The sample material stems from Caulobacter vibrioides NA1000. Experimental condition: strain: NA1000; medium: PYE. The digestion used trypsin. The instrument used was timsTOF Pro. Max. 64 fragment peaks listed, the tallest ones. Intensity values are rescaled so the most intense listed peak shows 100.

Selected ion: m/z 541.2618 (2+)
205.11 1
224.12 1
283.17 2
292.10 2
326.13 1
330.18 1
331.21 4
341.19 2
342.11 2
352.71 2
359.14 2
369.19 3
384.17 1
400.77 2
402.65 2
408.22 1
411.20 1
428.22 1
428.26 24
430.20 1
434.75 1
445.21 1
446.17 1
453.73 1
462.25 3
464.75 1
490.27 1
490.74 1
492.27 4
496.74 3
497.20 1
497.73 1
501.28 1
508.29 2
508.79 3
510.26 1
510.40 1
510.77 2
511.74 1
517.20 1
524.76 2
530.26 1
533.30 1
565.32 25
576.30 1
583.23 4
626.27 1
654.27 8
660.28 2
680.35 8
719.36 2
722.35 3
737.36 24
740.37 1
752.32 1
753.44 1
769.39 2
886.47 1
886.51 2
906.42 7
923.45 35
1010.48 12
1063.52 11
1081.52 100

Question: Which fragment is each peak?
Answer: 331.21: y3, 428.26: y4, 565.32: y5, 283.17: y5²⁺, 680.35: y6, 737.36: y7, 369.19: y7²⁺, 923.45: y8, 1010.48: y9, 517.20: b5, 654.27: b6, 719.36: y7-H2O, 906.42: y8-NH3, 496.74: y9-H2O²⁺, 384.17: b4-H2O, 445.21: b9-H2O²⁺, 626.27: a6, 1081.52: precursor, 446.17: int SWGD

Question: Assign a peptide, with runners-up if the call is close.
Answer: ASWGDHPVGR
Estimated confidence: 99%
Runners-up: none

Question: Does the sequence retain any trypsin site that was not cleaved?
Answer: No missed cleavages.

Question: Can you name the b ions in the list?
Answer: b5 and b6.